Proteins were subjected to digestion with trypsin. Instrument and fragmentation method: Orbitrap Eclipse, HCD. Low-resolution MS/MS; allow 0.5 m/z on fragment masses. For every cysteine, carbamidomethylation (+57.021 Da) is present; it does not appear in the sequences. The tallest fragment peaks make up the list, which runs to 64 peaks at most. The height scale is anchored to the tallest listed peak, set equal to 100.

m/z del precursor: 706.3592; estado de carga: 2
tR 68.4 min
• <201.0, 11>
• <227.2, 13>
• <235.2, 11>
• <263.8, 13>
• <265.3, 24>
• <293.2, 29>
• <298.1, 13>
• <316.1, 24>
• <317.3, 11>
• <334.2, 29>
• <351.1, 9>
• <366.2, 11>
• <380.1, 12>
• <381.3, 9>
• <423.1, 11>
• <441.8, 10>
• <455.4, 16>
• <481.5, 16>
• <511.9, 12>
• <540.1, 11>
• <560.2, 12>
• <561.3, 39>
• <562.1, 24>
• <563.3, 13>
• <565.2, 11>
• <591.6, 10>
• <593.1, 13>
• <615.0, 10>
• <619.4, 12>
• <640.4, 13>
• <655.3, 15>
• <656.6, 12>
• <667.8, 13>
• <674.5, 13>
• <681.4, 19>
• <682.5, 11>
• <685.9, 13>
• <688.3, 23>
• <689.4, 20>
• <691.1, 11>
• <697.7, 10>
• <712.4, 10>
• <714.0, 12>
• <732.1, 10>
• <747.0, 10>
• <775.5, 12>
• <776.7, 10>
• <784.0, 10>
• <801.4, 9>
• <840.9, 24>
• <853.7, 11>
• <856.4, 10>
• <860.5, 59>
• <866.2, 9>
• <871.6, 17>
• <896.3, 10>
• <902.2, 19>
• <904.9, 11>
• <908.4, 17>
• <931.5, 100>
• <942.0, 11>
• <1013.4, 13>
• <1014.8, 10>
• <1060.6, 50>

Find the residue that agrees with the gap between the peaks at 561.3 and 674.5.
The spacing of 113.2 matches leucine or isoleucine (L/I), whose residue mass is 113.1.

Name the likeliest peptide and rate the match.
TSYEAGELPFAVK, 99%

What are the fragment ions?
y5 561.3, y6 674.5, y8 860.5, y9 931.5, y10 1060.6, b3-H2O 334.2, precursor-H2O^2 697.7